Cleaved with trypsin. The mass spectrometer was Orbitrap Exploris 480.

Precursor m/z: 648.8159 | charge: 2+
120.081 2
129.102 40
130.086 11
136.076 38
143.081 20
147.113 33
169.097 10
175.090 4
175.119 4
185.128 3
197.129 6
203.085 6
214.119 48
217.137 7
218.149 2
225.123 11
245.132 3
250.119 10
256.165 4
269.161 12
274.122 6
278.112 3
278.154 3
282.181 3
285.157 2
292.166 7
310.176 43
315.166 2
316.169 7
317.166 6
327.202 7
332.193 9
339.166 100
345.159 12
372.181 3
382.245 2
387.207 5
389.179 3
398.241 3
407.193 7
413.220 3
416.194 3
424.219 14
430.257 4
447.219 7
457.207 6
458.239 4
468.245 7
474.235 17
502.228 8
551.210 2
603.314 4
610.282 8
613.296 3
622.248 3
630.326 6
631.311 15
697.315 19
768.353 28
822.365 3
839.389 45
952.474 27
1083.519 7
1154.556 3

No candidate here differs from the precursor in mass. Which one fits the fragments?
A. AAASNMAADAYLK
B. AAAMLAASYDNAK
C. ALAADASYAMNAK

B fits best. In terms of matched b and y ions, the counts are 6 for A, 16 for B and 7 for C.

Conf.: high
Identified fragments:
214.119 b3
839.389 y8
129.102 y1-H2O
136.076 immonium Y
147.113 y1
768.353 y7
952.474 y9
143.081 b2
697.315 y6
345.159 b4
130.086 y1-NH3
332.193 y3
610.282 y5
217.137 int ML-CO
1083.519 y10
447.219 y4
316.169 int AML
317.166 a4
274.122 int AAM
203.085 int AM
387.207 int AAML
175.090 int AM-CO
458.239 b5
256.165 int LAA
613.296 y12++
185.128 int LA
245.132 int ML
1154.556 y11
822.365 y8-NH3
315.166 y3-NH3
218.149 y2